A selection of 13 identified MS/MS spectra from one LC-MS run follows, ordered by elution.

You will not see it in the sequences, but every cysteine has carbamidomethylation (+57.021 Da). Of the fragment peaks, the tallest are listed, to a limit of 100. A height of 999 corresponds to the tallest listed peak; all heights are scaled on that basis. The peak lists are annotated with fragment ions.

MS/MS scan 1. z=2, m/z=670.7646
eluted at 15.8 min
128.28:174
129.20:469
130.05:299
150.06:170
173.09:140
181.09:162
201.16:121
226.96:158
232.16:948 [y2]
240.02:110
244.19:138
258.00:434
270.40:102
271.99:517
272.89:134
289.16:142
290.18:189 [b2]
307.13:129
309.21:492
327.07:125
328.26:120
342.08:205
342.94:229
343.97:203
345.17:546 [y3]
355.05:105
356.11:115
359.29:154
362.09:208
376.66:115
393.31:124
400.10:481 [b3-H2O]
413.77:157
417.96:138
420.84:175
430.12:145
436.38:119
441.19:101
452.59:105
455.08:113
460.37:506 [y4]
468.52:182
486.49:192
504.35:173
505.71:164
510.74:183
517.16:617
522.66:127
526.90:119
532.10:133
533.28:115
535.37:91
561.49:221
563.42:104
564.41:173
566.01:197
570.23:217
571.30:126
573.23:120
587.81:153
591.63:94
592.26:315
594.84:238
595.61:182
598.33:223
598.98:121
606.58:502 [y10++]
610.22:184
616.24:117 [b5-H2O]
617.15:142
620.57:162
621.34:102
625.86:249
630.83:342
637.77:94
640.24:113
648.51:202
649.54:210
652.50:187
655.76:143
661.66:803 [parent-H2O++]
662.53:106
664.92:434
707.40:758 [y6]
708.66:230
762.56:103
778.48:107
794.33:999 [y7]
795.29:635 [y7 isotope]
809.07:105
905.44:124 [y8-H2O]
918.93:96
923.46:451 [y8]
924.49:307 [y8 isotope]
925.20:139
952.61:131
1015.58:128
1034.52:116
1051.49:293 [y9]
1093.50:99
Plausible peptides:
1) ECQESSCDIGR [99%]

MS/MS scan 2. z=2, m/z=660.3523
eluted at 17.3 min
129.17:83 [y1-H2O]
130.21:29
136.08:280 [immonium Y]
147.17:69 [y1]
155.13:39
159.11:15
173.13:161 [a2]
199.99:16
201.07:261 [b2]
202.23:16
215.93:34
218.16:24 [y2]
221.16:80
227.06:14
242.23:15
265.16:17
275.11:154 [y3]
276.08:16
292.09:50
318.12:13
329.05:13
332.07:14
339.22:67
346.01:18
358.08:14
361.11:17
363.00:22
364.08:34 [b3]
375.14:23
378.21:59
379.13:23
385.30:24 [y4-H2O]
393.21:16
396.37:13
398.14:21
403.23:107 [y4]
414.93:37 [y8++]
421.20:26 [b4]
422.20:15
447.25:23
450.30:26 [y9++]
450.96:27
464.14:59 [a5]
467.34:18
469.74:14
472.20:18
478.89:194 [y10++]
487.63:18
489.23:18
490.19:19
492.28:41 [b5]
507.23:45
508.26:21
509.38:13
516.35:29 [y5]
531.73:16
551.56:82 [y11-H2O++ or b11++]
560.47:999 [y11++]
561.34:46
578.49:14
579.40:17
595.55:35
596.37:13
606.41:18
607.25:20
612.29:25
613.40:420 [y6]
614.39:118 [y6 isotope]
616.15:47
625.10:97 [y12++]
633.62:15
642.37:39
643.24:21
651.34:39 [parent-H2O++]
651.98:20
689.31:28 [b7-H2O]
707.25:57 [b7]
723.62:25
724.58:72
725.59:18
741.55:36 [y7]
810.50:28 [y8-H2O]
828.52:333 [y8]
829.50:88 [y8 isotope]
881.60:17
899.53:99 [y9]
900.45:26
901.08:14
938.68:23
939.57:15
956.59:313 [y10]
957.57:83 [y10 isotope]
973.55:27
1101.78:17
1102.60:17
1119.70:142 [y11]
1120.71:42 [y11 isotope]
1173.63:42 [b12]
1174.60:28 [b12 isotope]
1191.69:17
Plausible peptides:
1) AEYGASQPLKGAK [99%]

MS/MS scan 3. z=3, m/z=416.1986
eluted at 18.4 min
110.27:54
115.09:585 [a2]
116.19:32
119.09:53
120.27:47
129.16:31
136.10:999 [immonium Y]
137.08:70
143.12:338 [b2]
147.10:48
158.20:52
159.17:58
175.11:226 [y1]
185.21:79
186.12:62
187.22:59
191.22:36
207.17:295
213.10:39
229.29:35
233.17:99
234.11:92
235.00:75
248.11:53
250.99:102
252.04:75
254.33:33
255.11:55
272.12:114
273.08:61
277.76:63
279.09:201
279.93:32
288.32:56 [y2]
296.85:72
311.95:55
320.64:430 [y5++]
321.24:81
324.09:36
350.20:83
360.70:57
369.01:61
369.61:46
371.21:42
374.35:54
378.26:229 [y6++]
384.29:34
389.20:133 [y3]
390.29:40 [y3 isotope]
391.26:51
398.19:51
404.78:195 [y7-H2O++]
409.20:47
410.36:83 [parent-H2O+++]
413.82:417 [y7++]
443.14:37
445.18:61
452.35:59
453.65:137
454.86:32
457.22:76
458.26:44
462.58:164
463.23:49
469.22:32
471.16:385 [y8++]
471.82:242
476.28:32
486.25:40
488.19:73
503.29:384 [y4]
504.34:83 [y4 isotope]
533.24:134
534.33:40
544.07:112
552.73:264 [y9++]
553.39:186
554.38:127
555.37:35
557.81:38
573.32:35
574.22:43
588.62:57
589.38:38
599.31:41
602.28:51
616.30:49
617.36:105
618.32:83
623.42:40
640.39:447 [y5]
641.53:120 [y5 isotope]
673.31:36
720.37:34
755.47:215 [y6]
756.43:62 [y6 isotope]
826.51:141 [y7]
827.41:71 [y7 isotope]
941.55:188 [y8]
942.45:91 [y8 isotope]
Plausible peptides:
1) AAYDADHNTLR [99%]

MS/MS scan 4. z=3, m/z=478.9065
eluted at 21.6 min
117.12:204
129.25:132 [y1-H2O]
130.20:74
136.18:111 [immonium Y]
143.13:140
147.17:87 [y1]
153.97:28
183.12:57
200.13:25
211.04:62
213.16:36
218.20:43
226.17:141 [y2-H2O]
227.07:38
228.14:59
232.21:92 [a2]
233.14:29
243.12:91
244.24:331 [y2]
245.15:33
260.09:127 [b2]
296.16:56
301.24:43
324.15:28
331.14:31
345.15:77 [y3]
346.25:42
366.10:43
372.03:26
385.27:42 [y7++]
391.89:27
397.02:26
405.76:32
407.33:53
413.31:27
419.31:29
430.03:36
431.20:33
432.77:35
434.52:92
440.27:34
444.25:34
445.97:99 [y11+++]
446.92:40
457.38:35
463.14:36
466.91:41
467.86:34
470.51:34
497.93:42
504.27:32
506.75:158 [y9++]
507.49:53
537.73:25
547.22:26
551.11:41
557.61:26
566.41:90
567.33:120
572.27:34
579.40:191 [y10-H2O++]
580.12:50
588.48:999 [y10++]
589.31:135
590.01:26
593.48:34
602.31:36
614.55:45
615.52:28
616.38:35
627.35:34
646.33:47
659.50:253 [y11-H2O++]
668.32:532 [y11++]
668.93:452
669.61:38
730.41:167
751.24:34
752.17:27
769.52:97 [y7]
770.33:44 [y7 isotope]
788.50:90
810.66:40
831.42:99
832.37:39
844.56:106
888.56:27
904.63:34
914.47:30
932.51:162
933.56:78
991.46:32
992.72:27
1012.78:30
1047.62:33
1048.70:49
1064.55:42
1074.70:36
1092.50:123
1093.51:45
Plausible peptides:
1) VCYSRPPTETPK [99%]

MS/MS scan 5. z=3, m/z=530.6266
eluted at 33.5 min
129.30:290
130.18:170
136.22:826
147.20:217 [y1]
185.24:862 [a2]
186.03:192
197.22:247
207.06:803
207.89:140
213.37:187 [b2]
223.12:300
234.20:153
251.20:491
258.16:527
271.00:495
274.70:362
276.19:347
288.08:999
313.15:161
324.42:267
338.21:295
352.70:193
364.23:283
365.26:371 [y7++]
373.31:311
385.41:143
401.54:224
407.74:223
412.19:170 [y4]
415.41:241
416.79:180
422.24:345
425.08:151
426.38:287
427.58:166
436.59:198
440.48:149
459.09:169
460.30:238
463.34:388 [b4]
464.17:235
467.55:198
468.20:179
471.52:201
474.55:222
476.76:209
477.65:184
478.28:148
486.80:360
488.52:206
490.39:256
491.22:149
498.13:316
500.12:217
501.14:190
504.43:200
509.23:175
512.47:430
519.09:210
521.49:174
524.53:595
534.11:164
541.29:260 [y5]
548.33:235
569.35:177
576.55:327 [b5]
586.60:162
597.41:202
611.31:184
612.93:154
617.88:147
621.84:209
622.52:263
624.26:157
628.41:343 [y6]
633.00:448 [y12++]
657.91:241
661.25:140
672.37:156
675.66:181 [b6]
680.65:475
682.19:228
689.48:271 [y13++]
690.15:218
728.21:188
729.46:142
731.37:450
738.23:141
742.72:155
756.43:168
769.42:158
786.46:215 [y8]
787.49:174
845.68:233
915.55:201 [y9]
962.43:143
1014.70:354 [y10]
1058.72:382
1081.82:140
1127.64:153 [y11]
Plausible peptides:
1) VLLHLVEGTSEHAGK [99%]

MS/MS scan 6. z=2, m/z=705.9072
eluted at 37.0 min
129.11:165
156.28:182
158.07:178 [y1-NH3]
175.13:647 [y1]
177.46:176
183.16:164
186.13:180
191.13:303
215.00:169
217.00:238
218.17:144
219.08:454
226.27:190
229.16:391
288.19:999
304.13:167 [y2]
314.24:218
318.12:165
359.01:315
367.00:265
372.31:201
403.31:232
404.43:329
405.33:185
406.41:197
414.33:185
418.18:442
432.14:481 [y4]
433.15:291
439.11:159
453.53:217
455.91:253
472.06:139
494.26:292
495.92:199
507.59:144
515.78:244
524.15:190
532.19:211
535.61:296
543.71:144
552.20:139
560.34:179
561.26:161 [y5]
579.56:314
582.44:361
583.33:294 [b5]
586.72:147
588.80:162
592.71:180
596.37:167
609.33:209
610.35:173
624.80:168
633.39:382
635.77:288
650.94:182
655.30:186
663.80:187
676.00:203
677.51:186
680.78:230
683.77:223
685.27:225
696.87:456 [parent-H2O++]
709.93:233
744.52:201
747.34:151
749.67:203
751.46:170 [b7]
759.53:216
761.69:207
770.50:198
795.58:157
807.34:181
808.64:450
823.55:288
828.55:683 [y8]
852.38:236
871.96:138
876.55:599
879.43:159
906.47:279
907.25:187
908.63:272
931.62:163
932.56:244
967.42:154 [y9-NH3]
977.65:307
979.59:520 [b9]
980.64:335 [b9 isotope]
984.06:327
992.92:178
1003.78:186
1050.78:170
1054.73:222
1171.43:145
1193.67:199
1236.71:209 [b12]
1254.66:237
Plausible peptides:
1) LILSRPAVEAGER [99%]

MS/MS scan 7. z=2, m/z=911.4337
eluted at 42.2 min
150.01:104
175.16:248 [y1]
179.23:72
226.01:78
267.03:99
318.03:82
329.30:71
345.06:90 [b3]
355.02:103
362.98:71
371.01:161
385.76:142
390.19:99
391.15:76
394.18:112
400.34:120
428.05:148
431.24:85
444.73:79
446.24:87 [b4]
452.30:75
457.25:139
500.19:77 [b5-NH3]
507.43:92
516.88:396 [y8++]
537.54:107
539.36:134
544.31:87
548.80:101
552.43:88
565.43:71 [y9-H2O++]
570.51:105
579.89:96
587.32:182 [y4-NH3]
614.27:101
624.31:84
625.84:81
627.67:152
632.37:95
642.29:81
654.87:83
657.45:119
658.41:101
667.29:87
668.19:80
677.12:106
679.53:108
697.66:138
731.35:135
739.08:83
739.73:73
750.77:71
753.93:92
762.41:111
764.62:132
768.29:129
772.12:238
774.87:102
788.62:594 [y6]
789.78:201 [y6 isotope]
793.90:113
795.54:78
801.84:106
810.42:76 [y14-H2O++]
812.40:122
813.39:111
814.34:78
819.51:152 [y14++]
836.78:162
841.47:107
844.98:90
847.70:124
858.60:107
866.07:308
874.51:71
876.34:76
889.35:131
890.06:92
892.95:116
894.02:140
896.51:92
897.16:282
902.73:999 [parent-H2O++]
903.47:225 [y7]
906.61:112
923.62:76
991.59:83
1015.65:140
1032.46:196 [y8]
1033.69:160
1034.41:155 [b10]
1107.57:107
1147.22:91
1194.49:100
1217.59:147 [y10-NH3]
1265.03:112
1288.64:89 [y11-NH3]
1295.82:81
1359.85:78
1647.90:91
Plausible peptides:
1) LACTAASDEDLACLRR [99%]

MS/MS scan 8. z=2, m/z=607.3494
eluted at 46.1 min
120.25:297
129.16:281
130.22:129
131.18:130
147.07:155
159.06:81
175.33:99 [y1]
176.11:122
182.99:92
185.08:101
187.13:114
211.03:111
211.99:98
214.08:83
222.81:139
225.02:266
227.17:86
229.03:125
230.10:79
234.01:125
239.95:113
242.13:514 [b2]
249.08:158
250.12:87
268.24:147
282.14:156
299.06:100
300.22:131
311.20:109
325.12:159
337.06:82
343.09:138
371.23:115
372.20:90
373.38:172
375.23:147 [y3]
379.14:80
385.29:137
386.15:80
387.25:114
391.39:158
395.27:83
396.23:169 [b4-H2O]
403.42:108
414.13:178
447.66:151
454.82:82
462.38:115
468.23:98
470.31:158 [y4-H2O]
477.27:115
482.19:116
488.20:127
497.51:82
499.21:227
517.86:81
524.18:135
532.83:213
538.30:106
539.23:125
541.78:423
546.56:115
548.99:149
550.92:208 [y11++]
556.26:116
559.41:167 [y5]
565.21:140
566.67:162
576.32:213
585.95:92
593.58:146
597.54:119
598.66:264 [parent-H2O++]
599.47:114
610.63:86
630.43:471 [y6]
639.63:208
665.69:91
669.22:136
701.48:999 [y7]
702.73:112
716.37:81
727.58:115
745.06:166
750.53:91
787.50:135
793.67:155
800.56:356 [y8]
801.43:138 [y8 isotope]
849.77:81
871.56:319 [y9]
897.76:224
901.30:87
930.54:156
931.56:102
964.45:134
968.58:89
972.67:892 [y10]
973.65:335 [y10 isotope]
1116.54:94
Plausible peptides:
1) IQTAVAAAIAER [99%]

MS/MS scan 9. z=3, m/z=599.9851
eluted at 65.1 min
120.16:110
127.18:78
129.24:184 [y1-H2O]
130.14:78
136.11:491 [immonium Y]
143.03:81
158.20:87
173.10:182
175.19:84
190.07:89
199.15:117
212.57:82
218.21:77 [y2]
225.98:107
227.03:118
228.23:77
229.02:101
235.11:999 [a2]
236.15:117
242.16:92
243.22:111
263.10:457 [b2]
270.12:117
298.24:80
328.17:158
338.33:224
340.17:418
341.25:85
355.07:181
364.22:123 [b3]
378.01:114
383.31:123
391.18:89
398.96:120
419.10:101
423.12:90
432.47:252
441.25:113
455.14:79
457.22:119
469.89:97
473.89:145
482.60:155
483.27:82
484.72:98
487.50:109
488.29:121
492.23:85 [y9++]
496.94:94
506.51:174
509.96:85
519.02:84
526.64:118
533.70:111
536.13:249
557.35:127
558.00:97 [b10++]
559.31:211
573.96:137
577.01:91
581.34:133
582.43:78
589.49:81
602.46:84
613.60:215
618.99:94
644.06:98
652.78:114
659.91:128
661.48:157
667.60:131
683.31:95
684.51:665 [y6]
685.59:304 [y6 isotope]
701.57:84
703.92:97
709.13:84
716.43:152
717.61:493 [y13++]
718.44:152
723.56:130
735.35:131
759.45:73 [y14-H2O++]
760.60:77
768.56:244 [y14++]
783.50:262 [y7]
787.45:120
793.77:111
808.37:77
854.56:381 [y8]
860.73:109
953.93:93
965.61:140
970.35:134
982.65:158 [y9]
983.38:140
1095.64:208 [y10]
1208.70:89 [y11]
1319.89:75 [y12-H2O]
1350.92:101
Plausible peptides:
1) YVTPELLQAVAEEHAK [99%]

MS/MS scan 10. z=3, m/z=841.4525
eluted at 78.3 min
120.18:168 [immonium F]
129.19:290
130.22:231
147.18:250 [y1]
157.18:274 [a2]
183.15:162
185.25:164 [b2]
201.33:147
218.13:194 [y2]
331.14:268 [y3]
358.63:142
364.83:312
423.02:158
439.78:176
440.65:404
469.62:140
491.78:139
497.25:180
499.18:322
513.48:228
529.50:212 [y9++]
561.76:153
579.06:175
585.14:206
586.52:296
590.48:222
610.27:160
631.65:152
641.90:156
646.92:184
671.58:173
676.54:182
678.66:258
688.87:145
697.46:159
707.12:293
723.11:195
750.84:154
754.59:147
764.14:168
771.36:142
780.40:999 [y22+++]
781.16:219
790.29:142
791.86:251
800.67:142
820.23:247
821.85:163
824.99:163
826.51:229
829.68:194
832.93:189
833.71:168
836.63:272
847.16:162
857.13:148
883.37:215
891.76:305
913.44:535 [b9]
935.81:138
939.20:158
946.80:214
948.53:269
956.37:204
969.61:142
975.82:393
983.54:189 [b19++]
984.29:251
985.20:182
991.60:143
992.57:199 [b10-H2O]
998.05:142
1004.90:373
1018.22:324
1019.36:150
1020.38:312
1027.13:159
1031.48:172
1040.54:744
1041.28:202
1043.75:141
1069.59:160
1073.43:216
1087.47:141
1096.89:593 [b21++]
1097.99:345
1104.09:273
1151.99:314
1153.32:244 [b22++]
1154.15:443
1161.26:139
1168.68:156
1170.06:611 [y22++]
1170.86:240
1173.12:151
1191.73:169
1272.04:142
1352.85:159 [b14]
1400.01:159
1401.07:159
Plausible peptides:
1) AIPMRADTGPIGGDLSHEFIILAK [90%]

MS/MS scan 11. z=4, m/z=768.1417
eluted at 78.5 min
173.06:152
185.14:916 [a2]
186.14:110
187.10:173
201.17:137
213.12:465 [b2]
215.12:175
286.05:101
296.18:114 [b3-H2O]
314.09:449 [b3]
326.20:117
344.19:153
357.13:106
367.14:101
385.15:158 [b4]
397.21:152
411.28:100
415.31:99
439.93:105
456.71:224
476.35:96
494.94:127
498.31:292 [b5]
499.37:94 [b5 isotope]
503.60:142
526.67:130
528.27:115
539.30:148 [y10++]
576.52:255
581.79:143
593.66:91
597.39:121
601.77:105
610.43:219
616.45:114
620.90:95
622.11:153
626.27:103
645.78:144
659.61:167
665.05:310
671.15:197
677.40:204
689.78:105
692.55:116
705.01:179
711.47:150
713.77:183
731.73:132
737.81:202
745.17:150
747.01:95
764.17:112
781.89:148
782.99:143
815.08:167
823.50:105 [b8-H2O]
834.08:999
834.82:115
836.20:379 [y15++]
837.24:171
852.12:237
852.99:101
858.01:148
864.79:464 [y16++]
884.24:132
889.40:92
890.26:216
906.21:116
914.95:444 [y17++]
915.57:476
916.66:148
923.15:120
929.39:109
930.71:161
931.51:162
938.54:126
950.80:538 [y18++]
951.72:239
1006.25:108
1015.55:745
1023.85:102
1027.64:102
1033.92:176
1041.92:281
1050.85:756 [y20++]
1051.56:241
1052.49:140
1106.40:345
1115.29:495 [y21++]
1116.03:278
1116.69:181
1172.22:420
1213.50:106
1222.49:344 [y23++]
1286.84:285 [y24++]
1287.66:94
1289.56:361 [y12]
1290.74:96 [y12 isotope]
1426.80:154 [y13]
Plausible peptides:
1) IVTALETLEAEATGPFHPDAPKEAGTFEK [99%]

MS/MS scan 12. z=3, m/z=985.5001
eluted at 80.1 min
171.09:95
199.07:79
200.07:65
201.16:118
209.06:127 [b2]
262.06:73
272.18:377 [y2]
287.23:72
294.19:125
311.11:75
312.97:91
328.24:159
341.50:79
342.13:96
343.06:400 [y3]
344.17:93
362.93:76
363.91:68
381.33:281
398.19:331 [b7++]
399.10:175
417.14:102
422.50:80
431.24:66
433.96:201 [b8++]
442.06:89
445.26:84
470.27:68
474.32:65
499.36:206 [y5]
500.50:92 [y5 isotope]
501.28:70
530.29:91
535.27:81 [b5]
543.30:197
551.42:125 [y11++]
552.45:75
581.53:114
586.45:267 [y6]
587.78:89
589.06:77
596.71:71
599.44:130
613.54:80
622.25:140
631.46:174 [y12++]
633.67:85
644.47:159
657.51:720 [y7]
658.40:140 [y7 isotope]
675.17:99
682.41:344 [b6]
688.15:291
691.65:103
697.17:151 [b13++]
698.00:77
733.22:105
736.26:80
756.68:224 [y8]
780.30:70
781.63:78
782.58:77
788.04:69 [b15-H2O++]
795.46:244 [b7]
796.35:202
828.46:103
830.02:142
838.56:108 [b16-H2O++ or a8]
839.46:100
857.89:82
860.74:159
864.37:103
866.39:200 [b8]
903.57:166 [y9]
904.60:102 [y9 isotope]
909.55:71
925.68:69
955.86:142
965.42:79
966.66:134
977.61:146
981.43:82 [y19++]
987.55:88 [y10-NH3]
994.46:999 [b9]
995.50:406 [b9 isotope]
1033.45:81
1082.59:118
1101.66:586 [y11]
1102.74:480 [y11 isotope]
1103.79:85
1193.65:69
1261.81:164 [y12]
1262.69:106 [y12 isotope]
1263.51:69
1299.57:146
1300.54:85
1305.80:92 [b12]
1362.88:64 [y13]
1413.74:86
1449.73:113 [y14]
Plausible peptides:
1) HAPDNFIAQPTLSLSTCPTFVASGVAPR [99%]

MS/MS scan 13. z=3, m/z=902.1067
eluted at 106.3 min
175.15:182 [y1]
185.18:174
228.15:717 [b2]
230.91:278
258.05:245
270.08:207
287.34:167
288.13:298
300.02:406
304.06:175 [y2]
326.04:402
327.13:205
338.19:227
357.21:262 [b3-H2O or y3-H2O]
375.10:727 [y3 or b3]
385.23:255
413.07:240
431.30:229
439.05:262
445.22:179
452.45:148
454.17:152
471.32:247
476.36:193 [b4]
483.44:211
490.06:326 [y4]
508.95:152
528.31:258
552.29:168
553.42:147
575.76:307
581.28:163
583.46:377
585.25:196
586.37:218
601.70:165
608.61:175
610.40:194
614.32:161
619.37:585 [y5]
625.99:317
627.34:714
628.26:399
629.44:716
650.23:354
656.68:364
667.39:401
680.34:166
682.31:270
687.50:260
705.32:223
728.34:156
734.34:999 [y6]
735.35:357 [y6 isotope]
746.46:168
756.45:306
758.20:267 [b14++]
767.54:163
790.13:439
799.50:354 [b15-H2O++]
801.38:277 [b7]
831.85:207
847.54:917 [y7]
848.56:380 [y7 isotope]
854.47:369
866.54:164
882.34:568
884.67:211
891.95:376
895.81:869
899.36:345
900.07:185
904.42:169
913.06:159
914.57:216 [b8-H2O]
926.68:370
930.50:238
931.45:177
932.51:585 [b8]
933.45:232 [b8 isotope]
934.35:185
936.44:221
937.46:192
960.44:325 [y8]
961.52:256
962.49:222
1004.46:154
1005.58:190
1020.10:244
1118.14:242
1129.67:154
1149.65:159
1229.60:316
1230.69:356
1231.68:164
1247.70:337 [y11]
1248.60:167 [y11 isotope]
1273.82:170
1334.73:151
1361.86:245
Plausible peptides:
1) VQFTPDLMPSDILGTEILDEDAER [99%]

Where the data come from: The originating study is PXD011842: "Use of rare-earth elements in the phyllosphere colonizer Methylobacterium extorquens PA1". The material is from Methylorubrum extorquens PA1. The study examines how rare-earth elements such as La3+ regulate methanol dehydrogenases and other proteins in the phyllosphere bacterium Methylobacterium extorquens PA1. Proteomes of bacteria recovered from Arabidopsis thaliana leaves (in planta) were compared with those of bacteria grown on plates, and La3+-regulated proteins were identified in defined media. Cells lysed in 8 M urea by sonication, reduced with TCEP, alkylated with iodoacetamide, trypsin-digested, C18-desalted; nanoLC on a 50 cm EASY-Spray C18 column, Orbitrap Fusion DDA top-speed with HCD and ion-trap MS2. Conditions of this sample: strain: PA1; material: bacterial cells. Proteins were proteolysed with trypsin. Spectra were acquired by HCD fragmentation; the instrument was Orbitrap Fusion. MS2 resolution: low (0.5 m/z tolerance).